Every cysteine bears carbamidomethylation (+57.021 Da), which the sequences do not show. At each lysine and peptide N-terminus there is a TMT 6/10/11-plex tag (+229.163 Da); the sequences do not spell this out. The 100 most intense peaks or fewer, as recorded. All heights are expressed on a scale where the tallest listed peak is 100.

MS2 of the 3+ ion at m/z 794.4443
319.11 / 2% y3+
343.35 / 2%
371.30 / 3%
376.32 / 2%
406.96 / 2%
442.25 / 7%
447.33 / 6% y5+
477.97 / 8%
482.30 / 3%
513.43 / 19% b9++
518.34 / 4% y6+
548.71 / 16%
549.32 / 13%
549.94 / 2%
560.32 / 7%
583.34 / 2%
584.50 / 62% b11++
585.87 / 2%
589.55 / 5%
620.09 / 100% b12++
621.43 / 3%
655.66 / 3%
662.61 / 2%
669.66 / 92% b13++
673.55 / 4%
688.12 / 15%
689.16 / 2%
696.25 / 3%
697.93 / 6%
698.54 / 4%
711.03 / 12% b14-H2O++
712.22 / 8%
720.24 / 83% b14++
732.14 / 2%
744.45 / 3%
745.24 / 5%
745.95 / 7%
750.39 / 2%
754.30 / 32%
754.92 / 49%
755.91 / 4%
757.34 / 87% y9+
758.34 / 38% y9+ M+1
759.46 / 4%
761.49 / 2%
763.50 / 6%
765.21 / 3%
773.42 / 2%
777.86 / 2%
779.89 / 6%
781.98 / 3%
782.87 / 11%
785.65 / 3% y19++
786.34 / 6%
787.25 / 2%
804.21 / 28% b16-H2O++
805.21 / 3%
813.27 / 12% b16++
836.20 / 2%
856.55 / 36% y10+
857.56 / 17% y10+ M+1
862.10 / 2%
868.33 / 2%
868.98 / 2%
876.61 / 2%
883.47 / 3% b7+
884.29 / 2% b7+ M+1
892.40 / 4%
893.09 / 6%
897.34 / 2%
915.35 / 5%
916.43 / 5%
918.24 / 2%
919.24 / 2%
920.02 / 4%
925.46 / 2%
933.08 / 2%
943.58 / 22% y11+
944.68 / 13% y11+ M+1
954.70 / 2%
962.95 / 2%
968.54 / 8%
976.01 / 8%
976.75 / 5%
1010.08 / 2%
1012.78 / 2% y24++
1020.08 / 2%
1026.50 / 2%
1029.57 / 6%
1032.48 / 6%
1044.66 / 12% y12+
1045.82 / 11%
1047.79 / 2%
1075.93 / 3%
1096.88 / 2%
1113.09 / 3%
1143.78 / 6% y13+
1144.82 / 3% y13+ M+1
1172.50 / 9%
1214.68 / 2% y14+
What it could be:
* QALQAAAAAAAAVTSVPAAAGASGR, 0.99
Mods: only the fixed ones
Elemental formula: C98[13C]4H174N31[15N]O33
Error: +3.6 ppm
Intensity explained: 63%
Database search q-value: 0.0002
Protein: Dedicator of cytokinesis protein 7 (PAPYR_8543, A0ABQ8UAH6)
Protein positions: 1176-1200
Species: Paratrimastix pyriformis
Order not fixed by the main ion series: A2-A6, P17-A19, G21-A22, S23-R25

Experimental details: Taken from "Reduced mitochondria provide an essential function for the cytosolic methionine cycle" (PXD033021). Sampled organism(s): Paratrimastix pyriformis. Differential centrifugation fractions (9 pellets plus cytosol); SP3 trypsin digestion; TMT10plex labelling; pooled and high-pH reversed-phase fractionated into 8 fractions; nanoLC on 50 cm EASY-Spray column, Orbitrap Fusion SPS-MS3. Enzymatic digestion was performed using trypsin. How were the spectra acquired? On Orbitrap Fusion, using CID. Fragments were measured at unit resolution, so match them within 0.5 m/z.